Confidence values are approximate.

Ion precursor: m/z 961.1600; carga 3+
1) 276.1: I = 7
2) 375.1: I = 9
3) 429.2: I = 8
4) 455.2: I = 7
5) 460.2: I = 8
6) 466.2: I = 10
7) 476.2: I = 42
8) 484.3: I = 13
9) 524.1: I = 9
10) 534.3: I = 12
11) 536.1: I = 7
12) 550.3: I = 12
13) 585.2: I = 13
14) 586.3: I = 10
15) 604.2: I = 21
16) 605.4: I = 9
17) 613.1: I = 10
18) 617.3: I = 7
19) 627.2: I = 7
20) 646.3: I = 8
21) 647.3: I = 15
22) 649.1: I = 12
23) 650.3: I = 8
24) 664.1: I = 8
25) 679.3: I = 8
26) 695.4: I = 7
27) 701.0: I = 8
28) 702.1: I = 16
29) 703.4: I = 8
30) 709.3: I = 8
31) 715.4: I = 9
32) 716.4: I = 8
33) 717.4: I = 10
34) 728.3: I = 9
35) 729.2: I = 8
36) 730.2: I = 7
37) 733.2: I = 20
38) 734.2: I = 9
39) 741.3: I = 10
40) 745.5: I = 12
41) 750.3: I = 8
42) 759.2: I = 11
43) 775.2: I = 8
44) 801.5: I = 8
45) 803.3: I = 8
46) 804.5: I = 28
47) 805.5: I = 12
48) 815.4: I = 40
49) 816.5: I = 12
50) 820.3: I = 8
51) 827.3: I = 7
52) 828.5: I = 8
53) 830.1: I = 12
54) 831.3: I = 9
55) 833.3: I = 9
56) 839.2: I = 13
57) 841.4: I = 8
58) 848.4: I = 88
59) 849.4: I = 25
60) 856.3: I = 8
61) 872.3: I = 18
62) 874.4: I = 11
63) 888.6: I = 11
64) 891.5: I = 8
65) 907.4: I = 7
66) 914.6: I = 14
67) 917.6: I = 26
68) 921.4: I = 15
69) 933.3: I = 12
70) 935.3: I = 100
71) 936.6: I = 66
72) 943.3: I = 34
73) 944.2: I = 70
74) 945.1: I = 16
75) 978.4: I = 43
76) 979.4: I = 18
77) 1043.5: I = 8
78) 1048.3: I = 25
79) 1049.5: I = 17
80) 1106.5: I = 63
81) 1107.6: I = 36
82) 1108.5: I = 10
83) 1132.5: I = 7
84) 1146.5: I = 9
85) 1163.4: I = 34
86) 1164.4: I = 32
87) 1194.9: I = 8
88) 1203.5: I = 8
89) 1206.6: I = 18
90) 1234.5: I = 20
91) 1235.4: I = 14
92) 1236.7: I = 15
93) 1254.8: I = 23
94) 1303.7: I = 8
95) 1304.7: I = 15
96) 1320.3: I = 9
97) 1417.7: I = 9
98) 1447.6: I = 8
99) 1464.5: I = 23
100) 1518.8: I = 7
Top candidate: AM[+15.9949]LKELIYQPTLTEADLSDEQTVTR
Reliability: firm, 99%
Modified residues: oxidation on M2 | Precursor mass error: +5.4 ppm | Explained intensity: 48% | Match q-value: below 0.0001 | Observed mass: 2880.458 Da
Peak annotations:
276.1,y2
375.1,y3
476.2,y4
604.2,y5
733.2,y6
848.4,y7
935.3,y8
1048.3,y9
1163.4,y10
1234.5,y11
1464.5,y13
460.2,b4
815.4,b7
978.4,b8
1106.5,b9
1304.7,b11
1417.7,b12
709.3,b12^2+
1518.8,b13
917.6,b16^2+
1303.7,b23^2+
1447.6,y13-NH3
943.3,y17-H2O^2+
888.6,y16^2+ or y23^3+
1203.5,b10 or b21^2+
605.4,y5 iso1
734.2,y6 iso1
816.5,b7 iso1
849.4,y7 iso1
979.4,b8 iso1
1107.6,b9 iso1
1235.4,y11 iso1

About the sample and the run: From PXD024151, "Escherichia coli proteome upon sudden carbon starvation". This one is from Escherichia coli. Cells lysed in urea/SDS with bead beating, reduced, alkylated, S-trap trypsin digestion, C18 desalting; nano reversed-phase C18 LC, 150 min gradient, LTQ Orbitrap Elite data-dependent top-20 CID. Sample conditions: material: cells. Enzymatic digestion was performed using trypsin. Acquisition details: instrument LTQ Orbitrap Elite, fragmentation CID. MS2 resolution: low (0.5 m/z tolerance).